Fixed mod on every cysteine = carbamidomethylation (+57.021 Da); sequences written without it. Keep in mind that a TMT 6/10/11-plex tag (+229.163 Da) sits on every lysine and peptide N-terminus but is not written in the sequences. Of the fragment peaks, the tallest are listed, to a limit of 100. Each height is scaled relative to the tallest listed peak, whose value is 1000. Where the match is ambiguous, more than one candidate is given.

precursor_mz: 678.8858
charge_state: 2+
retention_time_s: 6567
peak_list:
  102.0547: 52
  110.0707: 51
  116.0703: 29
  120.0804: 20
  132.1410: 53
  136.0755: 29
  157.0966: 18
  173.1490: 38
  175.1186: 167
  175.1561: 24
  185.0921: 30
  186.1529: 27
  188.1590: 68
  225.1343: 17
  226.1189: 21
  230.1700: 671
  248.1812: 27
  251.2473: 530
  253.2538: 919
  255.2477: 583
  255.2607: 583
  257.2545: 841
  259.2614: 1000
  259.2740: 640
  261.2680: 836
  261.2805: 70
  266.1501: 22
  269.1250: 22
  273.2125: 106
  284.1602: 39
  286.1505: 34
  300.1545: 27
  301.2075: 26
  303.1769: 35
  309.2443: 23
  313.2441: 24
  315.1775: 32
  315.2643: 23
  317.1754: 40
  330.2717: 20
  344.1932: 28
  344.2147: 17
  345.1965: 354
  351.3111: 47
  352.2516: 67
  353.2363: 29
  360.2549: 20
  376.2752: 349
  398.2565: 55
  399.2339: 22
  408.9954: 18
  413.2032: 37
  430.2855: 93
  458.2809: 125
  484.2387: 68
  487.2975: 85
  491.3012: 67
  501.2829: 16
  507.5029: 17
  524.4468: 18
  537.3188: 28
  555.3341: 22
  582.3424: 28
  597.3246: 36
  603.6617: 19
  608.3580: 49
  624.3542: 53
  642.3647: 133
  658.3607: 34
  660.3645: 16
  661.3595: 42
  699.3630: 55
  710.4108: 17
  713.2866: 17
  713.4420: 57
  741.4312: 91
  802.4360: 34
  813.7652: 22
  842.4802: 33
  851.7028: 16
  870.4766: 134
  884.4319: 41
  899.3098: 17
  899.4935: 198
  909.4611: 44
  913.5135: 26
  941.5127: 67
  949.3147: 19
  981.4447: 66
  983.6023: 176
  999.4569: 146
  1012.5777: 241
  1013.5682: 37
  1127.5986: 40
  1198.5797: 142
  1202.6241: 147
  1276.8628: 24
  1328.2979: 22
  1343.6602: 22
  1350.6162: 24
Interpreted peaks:
- 175.12: y1
- 303.18: y2
- 487.30: y4
- 802.44: y7
- 899.49: y8
- 1012.58: y9
- 345.20: b1
- 458.28: b2
- 555.33: b3
- 642.36: b4
- 741.43: b5
- 870.48: b6
- 941.51: b7
- 286.15: y2-NH3
- 399.23: y3-NH3
- 537.32: b3-H2O
- 624.35: b4-H2O
- 430.29: a2
- 713.44: a5
- 842.48: a6
- 913.51: a7
- 102.05: Imm-E
- 230.17: whole tag
First choice: DLPSVEALQR
Confidence: 99%
Modifications: only the fixed ones
Formula: C56[13C]4H102N15[15N]O19
Monoisotopic mass: 1355.7612 Da
Precursor mass error: -3.0 ppm
Explained intensity: 23%
Bonds covered: 9 of 9
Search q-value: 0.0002
Organism: Mytilus galloprovincialis
Neutral mass: 1355.757 Da

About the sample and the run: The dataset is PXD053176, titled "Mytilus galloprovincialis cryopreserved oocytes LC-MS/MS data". Species of origin: Mytilus galloprovincialis. The sample: material: oocytes; multiplexed conditions: seawater control, DMSO 1.5 M, ethylene glycol 1.5 M, each cryoprotectant with flash freezing or monitored slow freezing; fraction: 3. Digested with trypsin. For these measurements the instrument was LTQ Orbitrap Elite.